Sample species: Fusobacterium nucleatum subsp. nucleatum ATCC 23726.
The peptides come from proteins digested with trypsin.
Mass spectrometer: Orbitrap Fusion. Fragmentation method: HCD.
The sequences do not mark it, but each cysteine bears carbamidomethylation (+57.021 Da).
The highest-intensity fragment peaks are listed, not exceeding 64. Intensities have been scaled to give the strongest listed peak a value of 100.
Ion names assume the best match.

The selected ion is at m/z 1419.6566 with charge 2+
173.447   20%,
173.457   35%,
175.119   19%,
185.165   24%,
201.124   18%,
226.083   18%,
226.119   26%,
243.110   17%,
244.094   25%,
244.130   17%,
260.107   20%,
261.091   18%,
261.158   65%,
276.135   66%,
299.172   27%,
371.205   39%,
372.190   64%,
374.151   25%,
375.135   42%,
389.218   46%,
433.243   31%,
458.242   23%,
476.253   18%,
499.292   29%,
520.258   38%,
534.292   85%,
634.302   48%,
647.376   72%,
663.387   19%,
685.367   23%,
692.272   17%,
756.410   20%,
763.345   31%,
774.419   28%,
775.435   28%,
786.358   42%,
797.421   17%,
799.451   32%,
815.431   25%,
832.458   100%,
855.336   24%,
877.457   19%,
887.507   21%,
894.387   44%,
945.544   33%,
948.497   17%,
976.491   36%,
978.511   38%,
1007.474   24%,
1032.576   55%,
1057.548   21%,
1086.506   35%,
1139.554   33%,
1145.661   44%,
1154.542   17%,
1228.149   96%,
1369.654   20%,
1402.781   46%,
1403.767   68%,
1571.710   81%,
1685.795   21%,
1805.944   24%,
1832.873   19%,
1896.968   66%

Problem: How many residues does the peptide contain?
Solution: 23 residues.

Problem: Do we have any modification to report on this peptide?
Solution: No reportable modification.

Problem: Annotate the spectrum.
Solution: 261.158 y2 | 389.218 y3 | 520.258 y4 | 634.302 y5 | 763.345 y6 | 894.387 y7 | 1007.474 y8 | 1154.542 y9 | 685.367 b6 | 976.491 b8 | 1139.554 b9 | 1369.654 b11 | 1571.710 b13 | 786.358 b13++ | 244.130 y2-NH3 | 371.205 y3-H2O | 372.190 y3-NH3 | 185.165 a2 | 948.497 a8 | 374.151 internal NMQ | 375.135 internal MEN

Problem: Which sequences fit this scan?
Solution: VINSDRYQYTESDIFLMENMQNK
Match probability: 0.99
Close rivals: n/a

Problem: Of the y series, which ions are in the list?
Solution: y2, y3, y4, y5, y6, y7, y8 and y9.

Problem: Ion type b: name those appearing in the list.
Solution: b6, b8, b9, b11 and b13.

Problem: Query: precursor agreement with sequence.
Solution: The calculated m/z equals 1419.6573; accordingly, the error equals -0.5 ppm.

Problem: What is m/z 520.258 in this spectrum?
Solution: At m/z 520.258 the ion is y4, which denotes the last 4 residues (MQNK), charge 1+.